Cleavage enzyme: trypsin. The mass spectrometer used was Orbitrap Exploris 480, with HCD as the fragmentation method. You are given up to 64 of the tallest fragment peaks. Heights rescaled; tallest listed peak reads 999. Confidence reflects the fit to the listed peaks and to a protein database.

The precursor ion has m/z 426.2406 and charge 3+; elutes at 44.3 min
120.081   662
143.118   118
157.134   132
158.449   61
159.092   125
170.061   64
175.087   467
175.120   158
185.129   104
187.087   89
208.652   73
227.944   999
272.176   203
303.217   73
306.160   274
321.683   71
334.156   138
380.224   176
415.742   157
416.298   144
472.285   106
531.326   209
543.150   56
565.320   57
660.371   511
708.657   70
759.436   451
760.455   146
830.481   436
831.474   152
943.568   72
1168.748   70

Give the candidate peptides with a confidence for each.
FWLAVEDLKR - 99%

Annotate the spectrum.
ion	m/z
imm(F)	120.081
internal-LA-CO	157.134
imm(W)	159.092
y1+	175.120
internal-LA	185.129
y3++	208.652
y2+	303.217
a2+	306.160
y5-H2O++	321.683
b2+	334.156
y6++	380.224
y7++	415.742
y3+	416.298
y8++	472.285
y4+	531.326
y9++	565.320
y5+	660.371
y6+	759.436
y7+	830.481
y8+	943.568

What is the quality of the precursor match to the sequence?
Theoretical m/z = 426.2398, thus error = +1.9 ppm.

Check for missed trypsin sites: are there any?
1, after K9.

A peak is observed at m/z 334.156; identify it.
What appears at m/z 334.156 is b2+, namely the first 2 residues (FW), charge 1+.

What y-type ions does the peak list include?
y1, y2, y3, y4, y5, y6, y7, y8 and y9.